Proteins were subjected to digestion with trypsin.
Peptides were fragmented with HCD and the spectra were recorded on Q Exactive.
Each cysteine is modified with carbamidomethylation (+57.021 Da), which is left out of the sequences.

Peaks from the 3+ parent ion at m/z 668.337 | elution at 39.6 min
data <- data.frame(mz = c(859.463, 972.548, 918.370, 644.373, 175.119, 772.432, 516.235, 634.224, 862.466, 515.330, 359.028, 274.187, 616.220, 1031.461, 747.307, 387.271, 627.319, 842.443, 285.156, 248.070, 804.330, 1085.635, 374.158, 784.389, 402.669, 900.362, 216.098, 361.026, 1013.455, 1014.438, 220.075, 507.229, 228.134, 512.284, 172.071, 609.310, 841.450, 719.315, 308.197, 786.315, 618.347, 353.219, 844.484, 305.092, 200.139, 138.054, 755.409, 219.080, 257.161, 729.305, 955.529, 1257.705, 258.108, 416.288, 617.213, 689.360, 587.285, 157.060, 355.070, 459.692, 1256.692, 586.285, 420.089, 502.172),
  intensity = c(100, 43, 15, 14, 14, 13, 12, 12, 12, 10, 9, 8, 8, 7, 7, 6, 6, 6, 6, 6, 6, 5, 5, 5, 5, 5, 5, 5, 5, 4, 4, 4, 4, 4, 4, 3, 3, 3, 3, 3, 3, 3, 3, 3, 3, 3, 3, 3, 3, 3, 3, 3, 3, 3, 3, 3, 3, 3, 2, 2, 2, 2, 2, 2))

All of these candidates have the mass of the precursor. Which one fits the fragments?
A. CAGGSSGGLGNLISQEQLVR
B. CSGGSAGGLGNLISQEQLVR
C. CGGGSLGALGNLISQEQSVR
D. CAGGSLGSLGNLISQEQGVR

B = CSGGSAGGLGNLISQEQLVR. The number of matched b and y ions is 15 for A, 17 for B, 2 for C and 2 for D.

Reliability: 99%
Annotation: 175.119 -> y1 +R | 274.187 -> y2 +V | 387.271 -> y3 +L | 515.330 -> y4 +Q | 644.373 -> y5 +E | 772.432 -> y6 +Q | 859.463 -> y7 +S | 972.548 -> y8 +I | 1085.635 -> y9 +L | 1256.692 -> y11 +GN | 248.070 -> b2 +CS | 305.092 -> b3 +G | 634.224 -> b8 | 747.307 -> b9 +L | 804.330 -> b10 +G | 918.370 -> b11 +N | 1031.461 -> b12 +L | 257.161 -> y2-NH3 | 755.409 -> y6-NH3 | 841.450 -> y7-H2O | 842.443 -> y7-NH3 | 955.529 -> y8-NH3 | 502.172 -> b6-H2O | 616.220 -> b8-H2O | 729.305 -> b9-H2O | 786.315 -> b10-H2O | 900.362 -> b11-H2O | 1013.455 -> b12-H2O | 1014.438 -> b12-NH3 | 220.075 -> a2 | 719.315 -> a9 | 172.071 -> int(GN) | 200.139 -> int(NL-CO) | 216.098 -> int(SQ) | 228.134 -> int(NL) | 258.108 -> int(QE) | 285.156 -> int(LGN) | 1257.705 -> y11 isotope